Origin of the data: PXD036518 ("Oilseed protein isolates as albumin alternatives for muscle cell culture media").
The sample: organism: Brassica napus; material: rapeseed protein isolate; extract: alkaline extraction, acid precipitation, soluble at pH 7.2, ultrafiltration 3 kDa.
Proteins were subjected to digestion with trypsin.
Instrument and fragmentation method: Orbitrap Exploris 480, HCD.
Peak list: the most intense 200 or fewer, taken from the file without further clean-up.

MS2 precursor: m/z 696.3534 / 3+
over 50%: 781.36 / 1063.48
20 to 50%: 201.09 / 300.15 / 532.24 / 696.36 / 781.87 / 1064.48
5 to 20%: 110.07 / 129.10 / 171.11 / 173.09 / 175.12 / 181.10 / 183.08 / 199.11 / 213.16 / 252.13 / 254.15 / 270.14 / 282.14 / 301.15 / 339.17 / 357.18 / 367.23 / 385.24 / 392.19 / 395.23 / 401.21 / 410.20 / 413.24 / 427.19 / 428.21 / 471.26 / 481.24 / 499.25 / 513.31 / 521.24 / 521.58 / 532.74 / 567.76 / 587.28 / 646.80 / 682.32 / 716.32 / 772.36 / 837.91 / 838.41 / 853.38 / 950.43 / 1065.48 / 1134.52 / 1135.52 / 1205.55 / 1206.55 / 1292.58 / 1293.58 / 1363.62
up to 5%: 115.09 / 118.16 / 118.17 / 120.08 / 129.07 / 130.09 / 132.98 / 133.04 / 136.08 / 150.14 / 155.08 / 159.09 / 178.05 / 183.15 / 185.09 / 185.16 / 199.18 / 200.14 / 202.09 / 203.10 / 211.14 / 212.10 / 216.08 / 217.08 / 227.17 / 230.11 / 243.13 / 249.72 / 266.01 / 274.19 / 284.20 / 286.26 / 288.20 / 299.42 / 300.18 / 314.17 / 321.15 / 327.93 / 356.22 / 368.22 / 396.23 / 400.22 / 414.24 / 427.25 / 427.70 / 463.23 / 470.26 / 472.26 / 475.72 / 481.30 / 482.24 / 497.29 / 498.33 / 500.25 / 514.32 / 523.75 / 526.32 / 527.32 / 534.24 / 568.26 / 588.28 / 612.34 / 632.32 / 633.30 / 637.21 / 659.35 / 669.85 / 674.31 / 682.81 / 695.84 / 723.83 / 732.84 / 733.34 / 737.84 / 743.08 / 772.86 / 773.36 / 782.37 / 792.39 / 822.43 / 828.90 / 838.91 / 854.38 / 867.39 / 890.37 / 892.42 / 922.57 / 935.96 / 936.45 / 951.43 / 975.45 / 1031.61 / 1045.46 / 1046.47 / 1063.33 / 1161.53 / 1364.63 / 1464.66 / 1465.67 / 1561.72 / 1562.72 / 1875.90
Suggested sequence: EAVILPTASAAP(ox)PHEGEPER (confidence 0.90)
PTMs: oxidation on P12; Calculated mass: 2086.0331 Da; Cleavages seen: 16 of 19; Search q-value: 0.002; Residues whose order the peaks leave open: E1-A2, G16-E17, P18-E19
Explained peaks: 175.12 (y1) | 401.21 (y3) | 587.28 (y5) | 716.32 (y6) | 853.38 (y7) | 427.19 (y7++) | 950.43 (y8) | 475.72 (y8++) | 1063.48 (y9) | 532.24 (y9++) | 1134.52 (y10) | 567.76 (y10++) | 1205.55 (y11) | 1292.58 (y12) | 646.80 (y12++) | 1363.62 (y13) | 682.32 (y13++) | 1464.66 (y14) | 732.84 (y14++) | 1561.72 (y15) | 781.36 (y15++) | 837.91 (y16++) | 201.09 (b2) | 300.15 (b3) | 413.24 (b4) | 526.32 (b5) | 1045.46 (y9-H2O) | 723.83 (y14-H2O++) | 772.36 (y15-H2O++) | 828.90 (y16-H2O++) | 183.08 (b2-H2O) | 282.14 (b3-H2O) | 395.23 (b4-H2O) | 173.09 (a2) | 385.24 (a4) | 498.33 (a5) | 171.11 (internal AV) | 181.10 (internal PT-H2O) | 183.15 (internal LP-CO) | 185.09 (internal AP(ox)) | 185.16 (internal VI-CO) | 199.11 (internal PT) | 199.18 (internal IL-CO) | 211.14 (internal LP) | 212.10 (internal ASA-H2O) | 213.16 (internal VI) | 227.17 (internal IL) | 230.11 (internal ASA) | 252.13 (internal PTA-H2O) | 270.14 (internal PTA) | 284.20 (internal AVI) | 357.18 (internal PTAS) | 428.21 (internal PTASA) | 499.25 (internal PTASAA) | 110.07 (immonium H) | 202.09 (b2 M+1) | 396.23 (b4-H2O M+1) | 414.24 (b4 M+1) | 427.70 (y7++ M+1) | 500.25 (internal PTASAA M+1) | 527.32 (b5 M+1) | 532.74 (y9++ M+1) | 568.26 (y10++ M+1) | 588.28 (y5 M+1) | 682.81 (y13++ M+1) | 733.34 (y14++ M+1) | 772.86 (y15-H2O++ M+1) | 773.36 (y15-H2O++ M+2) | 781.87 (y15++ M+1) | 782.37 (y15++ M+2) | 838.41 (y16++ M+1) | 838.91 (y16++ M+2) | 854.38 (y7 M+1) | 951.43 (y8 M+1) | 1046.47 (y9-H2O M+1) | 1064.48 (y9 M+1) | 1065.48 (y9 M+2) | 1135.52 (y10 M+1) | 1206.55 (y11 M+1) | 1293.58 (y12 M+1) | 1364.63 (y13 M+1) | 1465.67 (y14 M+1) | 1562.72 (y15 M+1)